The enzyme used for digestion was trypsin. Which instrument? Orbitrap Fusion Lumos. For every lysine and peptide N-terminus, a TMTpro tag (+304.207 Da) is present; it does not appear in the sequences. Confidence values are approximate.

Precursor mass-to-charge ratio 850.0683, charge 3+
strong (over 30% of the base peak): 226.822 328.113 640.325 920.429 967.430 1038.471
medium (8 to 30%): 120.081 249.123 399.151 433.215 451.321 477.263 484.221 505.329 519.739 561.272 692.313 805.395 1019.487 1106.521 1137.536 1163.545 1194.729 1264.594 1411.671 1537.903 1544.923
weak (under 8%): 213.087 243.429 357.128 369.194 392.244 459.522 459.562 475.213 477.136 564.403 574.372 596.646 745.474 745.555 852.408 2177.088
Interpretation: GDYPDDAVFTGSVDIMQGNSR, probability 0.99
Chemical formula: C102[13C]7H167N27[15N]2O39S
Monoisotopic mass: 2547.1872 Da
Precursor mass error: -1.6 ppm
Share of listed intensity explained: 63%
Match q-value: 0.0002
Order taken from the database: G1-D2, P4-D5, G18-R21
Fragment matches: 120.081 = Imm-F, 213.087 = internal PD, 249.123 = internal FT, 328.113 = internal PDD, 399.151 = internal PDDA, 433.215 = y4, 477.263 = b2, 561.272 = y5, 640.325 = b3, 692.313 = y6, 805.395 = y7, 852.408 = b5, 920.429 = y8, 967.430 = b6, 1019.487 = y9, 1038.471 = b7, 1106.521 = y10, 1137.536 = b8, 1163.545 = y11, 1264.594 = y12, 1411.671 = y13